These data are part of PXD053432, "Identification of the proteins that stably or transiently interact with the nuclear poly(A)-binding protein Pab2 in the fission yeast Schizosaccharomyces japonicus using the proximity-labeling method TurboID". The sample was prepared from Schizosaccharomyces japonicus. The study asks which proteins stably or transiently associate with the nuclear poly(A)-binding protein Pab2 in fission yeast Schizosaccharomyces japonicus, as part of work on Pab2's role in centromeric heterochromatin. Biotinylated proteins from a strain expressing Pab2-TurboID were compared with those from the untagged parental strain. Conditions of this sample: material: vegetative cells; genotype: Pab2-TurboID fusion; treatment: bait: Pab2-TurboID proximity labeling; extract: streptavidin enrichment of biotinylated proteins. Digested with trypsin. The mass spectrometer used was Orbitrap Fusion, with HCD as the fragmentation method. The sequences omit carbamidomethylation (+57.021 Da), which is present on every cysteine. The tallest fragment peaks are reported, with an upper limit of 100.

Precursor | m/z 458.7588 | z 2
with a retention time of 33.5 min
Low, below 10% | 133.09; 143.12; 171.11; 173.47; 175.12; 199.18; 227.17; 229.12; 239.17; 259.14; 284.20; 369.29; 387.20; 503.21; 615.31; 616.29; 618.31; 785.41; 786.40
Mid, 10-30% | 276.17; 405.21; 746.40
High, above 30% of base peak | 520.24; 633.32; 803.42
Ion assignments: y5 at 633.32, y7 at 803.42, y4 at 520.24, y6 at 746.40, y3 at 405.21, y2 at 276.17, b3 at 284.20, b2 at 171.11, internal-IL-CO at 199.18, a2 at 143.12, internal-IL at 227.17, y5-NH3 at 616.29, y1 at 175.12, y4-NH3 at 503.21, y2-NH3 at 259.14, y7-NH3 at 786.40, y5-H2O at 615.31, y3-H2O at 387.20, y7-H2O at 785.41, internal-LD at 229.12
Rank 1: LGILDETR, probability 99%
Elemental formula: C39H69N11O14; Precursor mass error: +0.5 ppm; Share of listed intensity explained: 97%; Bonds covered: 7 of 7; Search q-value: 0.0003; Observed mass: 915.503 Da